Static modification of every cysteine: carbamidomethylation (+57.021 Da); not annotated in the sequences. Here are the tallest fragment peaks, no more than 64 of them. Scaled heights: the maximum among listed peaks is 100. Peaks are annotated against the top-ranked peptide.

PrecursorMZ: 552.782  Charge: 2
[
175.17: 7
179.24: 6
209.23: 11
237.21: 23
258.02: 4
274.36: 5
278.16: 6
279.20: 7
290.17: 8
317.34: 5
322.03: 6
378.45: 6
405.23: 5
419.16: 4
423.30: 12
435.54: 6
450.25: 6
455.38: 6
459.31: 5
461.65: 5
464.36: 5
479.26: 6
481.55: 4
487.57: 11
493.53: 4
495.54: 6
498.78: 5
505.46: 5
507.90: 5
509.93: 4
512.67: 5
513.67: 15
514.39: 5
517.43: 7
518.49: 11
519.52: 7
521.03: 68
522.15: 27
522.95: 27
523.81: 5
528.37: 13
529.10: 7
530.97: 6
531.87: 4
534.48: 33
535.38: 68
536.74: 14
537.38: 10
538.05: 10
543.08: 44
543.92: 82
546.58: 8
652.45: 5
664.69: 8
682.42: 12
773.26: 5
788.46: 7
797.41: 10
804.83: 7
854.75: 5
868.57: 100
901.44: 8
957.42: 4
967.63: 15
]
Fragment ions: 317.34 y3, 464.36 y4, 682.42 y6, 797.41 y7, 868.57 y8, 967.63 y9, 237.21 b2, 423.30 b4, 788.46 b7, 901.44 b8, 290.17 b3-H2O, 405.23 b4-H2O, 209.23 a2, 543.92 prec-H2O++
First choice: HVADAFM(ox)LGK, probability 99%
PTMs: oxidation on M7
Molecular formula: C49H77N13O14S
Backbone bonds with an ion: 7 of 9
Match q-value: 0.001
Protein match: GFO/IDH/MocA family oxidoreductase (RL1574, Q1MIZ1)
Location: 290-299
Organism: Rhizobium johnstonii
Precursor neutral mass: 1103.549 Da

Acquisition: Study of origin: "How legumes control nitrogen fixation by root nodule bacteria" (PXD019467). Sample origin: Rhizobium johnstonii 3841. Sample details: strain: 3841; material: bacterial cells (nodule bacteroids mixed with free-living cells); mix: unlabelled pea nodule bacteroids vs 15N-labelled free-living cells (AMS with succinate). Digestion: trypsin. The instrument was LTQ Orbitrap, and the fragmentation method was CID. Expect fragment mass errors of up to 0.5 m/z.